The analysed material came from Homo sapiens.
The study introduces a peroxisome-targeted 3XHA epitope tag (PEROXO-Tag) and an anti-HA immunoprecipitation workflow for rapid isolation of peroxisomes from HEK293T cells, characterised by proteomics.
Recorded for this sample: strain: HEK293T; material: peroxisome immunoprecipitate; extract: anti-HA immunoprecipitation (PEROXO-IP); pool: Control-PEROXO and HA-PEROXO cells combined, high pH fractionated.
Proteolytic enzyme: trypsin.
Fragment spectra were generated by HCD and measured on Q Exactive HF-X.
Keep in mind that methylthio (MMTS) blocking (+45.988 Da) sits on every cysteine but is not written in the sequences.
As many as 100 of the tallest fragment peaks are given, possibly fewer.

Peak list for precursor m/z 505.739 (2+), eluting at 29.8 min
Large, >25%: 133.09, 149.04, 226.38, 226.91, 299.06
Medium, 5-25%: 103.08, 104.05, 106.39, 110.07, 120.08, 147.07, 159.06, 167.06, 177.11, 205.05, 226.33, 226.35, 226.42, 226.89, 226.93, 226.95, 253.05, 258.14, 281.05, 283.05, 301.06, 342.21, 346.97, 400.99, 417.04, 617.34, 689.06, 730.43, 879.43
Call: MCLVEIEK
Reliability: 0.90
Modified residues: only the fixed ones
Calculated monoisotopic mass: 1009.4646 Da
Bond coverage: 3 of 7
Precursor neutral mass: 1009.463 Da
Residues whose order the peaks leave open: V4-K8
Peak labels: [(104.05, "imm(M)"), (281.05, "b2"), (879.43, "y7"), (730.43, "y6"), (258.14, "y2-H2O"), (617.34, "y5"), (253.05, "a2")]